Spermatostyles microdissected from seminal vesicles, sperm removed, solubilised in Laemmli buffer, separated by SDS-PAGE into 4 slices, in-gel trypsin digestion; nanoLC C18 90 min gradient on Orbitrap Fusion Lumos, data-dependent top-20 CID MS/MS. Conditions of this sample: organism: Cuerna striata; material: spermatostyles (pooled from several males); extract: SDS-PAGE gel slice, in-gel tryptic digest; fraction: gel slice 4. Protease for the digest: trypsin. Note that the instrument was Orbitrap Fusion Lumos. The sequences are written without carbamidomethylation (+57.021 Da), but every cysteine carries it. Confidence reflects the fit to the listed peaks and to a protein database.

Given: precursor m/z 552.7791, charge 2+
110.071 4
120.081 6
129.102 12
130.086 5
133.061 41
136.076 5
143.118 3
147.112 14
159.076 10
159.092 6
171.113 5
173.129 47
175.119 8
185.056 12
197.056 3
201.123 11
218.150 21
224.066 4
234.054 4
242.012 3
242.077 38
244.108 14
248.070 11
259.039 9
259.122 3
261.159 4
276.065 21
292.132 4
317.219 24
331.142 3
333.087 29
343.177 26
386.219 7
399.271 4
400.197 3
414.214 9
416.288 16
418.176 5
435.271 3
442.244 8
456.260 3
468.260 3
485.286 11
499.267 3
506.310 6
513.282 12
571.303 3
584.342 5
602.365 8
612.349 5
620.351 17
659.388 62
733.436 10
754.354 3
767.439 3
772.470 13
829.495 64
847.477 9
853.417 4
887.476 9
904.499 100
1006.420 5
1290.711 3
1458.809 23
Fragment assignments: 129.10 = y(1)-18; 130.09 = y(1)-17; 147.11 = y(1); 159.09 = immonium W; 201.12 = y(2)-17; 218.15 = y(2); 248.07 = a(2); 276.07 = b(2); 317.22 = y(3); 331.14 = internal-CGI; 333.09 = b(3); 343.18 = internal-GWV; 414.21 = internal-GIGW; 416.29 = y(4); 442.24 = internal-GWVV; 456.26 = internal-IGWV; 602.37 = y(5); 659.39 = y(6); 772.47 = y(7); 829.50 = y(8)
Proposed peptide: DCGIGWVVAK
Match confidence: 0.99
Share of listed intensity explained: 43%
Bond coverage: 8 of 9
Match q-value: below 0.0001
Probable second peptide in the scan: TVGNLNAFLR, charge 2, m/z 552.81; its peaks: 175.12 = y(1); 435.27 = y(3); 506.31 = y(4); 620.35 = y(5); 733.44 = y(6); 847.48 = y(7); 904.50 = y(8)